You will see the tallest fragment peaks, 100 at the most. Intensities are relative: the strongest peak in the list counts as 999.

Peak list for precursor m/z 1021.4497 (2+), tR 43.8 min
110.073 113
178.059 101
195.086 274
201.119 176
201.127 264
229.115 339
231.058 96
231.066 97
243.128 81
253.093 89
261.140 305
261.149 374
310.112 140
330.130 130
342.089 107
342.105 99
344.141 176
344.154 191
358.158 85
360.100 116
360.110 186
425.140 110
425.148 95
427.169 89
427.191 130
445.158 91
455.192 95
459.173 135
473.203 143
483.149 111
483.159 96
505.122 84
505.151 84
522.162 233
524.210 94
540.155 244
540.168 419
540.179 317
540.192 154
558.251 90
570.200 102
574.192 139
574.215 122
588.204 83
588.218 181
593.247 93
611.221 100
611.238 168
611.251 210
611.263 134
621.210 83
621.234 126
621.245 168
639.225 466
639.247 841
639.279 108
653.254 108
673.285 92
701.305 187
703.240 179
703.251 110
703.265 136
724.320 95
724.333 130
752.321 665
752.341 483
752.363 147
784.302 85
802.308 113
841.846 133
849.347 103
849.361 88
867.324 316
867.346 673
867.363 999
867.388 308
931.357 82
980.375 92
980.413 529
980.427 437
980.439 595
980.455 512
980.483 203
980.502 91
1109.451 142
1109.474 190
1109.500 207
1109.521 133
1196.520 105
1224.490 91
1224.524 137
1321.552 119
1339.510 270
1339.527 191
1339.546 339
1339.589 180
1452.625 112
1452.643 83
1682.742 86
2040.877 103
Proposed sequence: GHDDDVIDIEDDLDDVIE (very high, 99%)
Formula: C84H128N20O39
Calculated mass: 2040.8648 Da
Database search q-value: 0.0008
Protein: Calnexin (CANX, P27824)
Position in protein: 23-40
Species: Homo sapiens
Measured neutral mass: 2040.885 Da
Labelled peaks: 110.073 is immonium H, 195.086 is b2, 243.128 is y2-18, 261.140 is y2, 310.112 is b3, 330.130 is internal-DDV, 342.089 is internal-EDD-18, 344.141 is internal-DDL, 358.158 is internal-DIE, 360.100 is internal-EDD, 425.140 is b4, 445.158 is internal-DDDV, 459.173 is internal-DDLD, 483.149 is internal-HDDD, 522.162 is b5-18, 540.168 is b5, 611.238 is a6, 621.234 is b6-18, 639.247 is b6, 724.320 is a7, 752.321 is b7, 784.302 is b14^2+, 841.846 is b15^2+, 849.347 is b8-18, 867.346 is b8, 980.427 is b9, 1109.474 is b10, 1196.520 is a11, 1224.490 is b11, 1321.552 is b12-18, 1339.527 is b12, 1452.625 is b13

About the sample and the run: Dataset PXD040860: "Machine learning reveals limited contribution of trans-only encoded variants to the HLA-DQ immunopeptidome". In terms of species, the sample is from Homo sapiens. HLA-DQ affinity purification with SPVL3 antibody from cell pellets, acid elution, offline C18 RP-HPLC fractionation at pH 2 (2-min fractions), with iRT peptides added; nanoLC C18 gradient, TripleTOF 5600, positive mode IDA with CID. Conditions of this sample: run type: fraction series; strain: IHW09063; material: HLA-homozygous B lymphoblastoid cells; medium: RPMI with 15% fetal bovine serum and sodium pyruvate; extract: HLA-DQ-bound peptides (SPVL3 antibody affinity eluate); fraction: RP-HPLC fraction 25. The workflow contained no protease digestion step. Instrument of acquisition: TripleTOF 5600.